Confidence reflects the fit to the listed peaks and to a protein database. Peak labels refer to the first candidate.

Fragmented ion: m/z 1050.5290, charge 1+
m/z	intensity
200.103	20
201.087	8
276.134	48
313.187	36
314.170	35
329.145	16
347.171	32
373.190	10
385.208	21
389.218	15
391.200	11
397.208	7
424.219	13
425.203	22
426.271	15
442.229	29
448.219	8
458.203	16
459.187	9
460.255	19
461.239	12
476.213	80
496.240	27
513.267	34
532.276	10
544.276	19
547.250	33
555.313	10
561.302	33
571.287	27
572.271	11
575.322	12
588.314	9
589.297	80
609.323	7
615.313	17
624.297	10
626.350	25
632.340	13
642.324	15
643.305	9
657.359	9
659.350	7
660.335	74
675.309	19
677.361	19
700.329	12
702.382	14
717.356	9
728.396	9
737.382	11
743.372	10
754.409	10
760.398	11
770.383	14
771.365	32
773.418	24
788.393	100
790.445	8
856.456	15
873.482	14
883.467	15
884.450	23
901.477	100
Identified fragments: y3+ +QLM (391.200) | y5+ +IA (575.322) | b2+ +FQ (276.134) | b3+ +A (347.171) | b4+ +E (476.213) | b5+ +I (589.297) | b6+ +A (660.335) | b7+ +Q (788.393) | b8+ +L (901.477) | y3-H2O+ (373.190) | b4-H2O+ (458.203) | b4-NH3+ (459.187) | b5-H2O+ (571.287) | b5-NH3+ (572.271) | b6-H2O+ (642.324) | b6-NH3+ (643.305) | b7-H2O+ (770.383) | b7-NH3+ (771.365) | b8-H2O+ (883.467) | b8-NH3+ (884.450) | a4+ (448.219) | a5+ (561.302) | a6+ (632.340) | a7+ (760.398) | a8+ (873.482) | int. QA (200.103) | int. AE (201.087) | int. IAQ (313.187) | int. AEI (314.170) | int. QAE (329.145) | int. AEIA (385.208) | int. IAQL (426.271) | int. QAEI (442.229)
Interpretation: FQAEIAQLM [confident]
Cleavages seen: 7 of 8
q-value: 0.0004

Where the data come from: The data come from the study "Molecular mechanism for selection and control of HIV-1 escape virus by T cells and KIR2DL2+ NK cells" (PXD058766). Species in the dataset: Homo sapiens and Human immunodeficiency virus 1. The sample: strain: CD4.221-C*12:02; material: B lymphoblastoid cells; treatment: HIV-1 NL4-3 PolV472A infection; genotype: virus Pol V472A mutant; time: 3 days post infection; extract: HLA class I peptides (W6/32 immunoprecipitation); fraction: even fraction pool. These are peptides measured without any protease digest. Recorded on Q Exactive HF.